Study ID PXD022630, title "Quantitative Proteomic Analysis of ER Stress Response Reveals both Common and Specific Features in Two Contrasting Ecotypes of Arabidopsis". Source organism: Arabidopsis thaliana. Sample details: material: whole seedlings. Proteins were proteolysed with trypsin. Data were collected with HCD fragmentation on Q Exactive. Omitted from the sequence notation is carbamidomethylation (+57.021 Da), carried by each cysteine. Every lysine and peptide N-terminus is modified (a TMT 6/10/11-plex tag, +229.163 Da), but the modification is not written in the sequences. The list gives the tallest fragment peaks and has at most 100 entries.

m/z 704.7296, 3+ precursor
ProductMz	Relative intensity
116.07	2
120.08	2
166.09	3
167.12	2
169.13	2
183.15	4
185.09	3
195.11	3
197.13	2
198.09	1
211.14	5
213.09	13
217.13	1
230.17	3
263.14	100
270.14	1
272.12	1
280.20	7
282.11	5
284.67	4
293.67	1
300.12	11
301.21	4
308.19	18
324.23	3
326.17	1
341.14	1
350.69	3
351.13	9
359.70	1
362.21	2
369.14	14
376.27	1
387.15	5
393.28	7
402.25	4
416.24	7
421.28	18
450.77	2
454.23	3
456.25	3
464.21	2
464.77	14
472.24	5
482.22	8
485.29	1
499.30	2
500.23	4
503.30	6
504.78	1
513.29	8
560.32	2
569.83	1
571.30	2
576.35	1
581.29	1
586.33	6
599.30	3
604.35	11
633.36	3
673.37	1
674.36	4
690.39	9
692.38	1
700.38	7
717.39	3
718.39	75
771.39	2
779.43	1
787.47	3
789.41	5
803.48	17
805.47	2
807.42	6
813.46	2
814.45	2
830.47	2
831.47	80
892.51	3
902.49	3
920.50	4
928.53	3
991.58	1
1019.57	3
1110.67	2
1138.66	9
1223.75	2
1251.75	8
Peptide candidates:
  ATTTNLPPLLPDSSIVPF (99%)
Calculated mass: 2111.1717 Da; Mass error: -2.2 ppm; Share of listed intensity explained: 74%; Cleavages seen: 12 of 17; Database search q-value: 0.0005; Residues whose order the peaks leave open: P8-L9, P11-I15
Explained peaks: 166.09 y1, 263.14 y2, 362.21 y3, 301.21 b1, 402.25 b2, 503.30 b3, 604.35 b4, 718.39 b5, 831.47 b6, 928.53 b7, 1138.66 b9, 1251.75 b10, 485.29 b3-H2O, 586.33 b4-H2O, 700.38 b5-H2O, 813.46 b6-H2O, 814.45 b6-NH3, 576.35 a4, 690.39 a5, 803.48 a6, 1110.67 a9, 1223.75 a10, 167.12 int PP-CO, 169.13 int VP-CO, 183.15 int LP-CO, 185.09 int PD-CO, 195.11 int PP, 197.13 int VP, 211.14 int LP, 213.09 int PD, 282.11 int PDS-H2O, 300.12 int PDS, 308.19 int LPP, 324.23 int PLL, 326.17 int LPD, 387.15 int PDSS, 421.28 int LPPL, 500.23 int PDSSI, 599.30 int PDSSIV, 633.36 int PPLLPD, 120.08 imm(F), 230.17 whole tag